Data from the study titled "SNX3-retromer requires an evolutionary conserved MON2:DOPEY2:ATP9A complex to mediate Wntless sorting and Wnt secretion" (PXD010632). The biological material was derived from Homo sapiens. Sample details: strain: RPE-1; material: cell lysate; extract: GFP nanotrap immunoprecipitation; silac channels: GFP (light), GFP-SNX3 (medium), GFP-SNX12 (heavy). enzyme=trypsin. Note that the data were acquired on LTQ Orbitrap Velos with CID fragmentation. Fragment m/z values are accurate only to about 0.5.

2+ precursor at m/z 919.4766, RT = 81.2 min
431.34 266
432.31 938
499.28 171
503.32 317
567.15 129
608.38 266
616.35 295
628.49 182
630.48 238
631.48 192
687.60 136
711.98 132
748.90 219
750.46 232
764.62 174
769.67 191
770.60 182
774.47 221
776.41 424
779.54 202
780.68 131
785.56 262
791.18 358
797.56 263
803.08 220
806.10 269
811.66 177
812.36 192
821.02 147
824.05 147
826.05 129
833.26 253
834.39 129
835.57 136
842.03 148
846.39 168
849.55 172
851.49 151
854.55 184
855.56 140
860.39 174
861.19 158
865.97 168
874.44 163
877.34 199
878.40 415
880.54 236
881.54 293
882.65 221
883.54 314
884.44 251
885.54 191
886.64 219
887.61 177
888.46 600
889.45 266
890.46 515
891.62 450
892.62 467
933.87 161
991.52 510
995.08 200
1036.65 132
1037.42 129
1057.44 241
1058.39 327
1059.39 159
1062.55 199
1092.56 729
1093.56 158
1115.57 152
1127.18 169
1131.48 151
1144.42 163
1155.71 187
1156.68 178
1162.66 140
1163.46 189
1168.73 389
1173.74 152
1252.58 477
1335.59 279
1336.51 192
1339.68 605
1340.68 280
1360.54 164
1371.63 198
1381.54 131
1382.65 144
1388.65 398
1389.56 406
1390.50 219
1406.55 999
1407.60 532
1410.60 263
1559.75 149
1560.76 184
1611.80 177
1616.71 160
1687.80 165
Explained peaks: y4 (432.31); b5 (499.28); y5 (503.32); y6 (616.35); y7 (776.41); y8 (890.46); y9 (991.52); b10 (1062.55); y10 (1092.56); y10 isotope (1093.56); y11 (1252.58); b12 (1335.59); b12 isotope (1336.51); y12 (1339.68); y12 isotope (1340.68); b13-H2O (1388.65); b13-NH3 (1389.56); b13-NH3 isotope (1390.50); b13 (1406.55); b13 isotope (1407.60); y13 (1410.60); y15 (1611.80); b15 (1616.71); b16 (1687.80)
Peptide: IISNASC[+57.0215]TTNC[+57.0215]LAPLAK[+4.0251] (prob. 99%)
PTMs: carbamidomethylation on C7, carbamidomethylation on C11 and a SILAC label on K17 | Elemental formula: C76H128[2H]4N22O26S2 | Bond coverage: 13 of 16 | Taxon: Homo sapiens | Residues the ladder does not order: S3-N4, P14-L15